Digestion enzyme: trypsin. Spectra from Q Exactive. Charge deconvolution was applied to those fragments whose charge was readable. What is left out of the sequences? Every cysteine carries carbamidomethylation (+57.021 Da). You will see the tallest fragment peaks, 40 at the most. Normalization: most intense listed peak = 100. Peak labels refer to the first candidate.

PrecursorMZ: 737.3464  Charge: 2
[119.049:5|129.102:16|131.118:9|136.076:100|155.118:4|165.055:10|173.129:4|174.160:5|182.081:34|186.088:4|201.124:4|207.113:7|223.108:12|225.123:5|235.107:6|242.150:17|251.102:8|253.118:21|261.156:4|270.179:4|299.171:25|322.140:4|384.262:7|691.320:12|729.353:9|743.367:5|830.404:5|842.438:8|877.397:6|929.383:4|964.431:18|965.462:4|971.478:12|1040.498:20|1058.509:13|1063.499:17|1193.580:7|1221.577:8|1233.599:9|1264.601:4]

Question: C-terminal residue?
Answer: Y, that is, tyrosine.

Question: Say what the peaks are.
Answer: y1 182.081; y2 253.118; b6 729.353; b7 842.438; b8 971.478; b9 1058.509; b10 1221.577; y2-H2O 235.107; b9-H2O 1040.498; a2 201.124; a10 1193.580; internal-SY-CO 223.108; internal-SY 251.102; internal-SYA 322.140; Y immonium 136.076

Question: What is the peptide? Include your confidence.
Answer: IDTRNELESYAY - 0.99

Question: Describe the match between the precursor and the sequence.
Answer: From the calculated m/z, 737.3464, an error of -0.1 ppm follows.

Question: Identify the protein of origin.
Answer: Endoplasmic reticulum chaperone BiP (Hspa5, P20029), residues 560 to 571.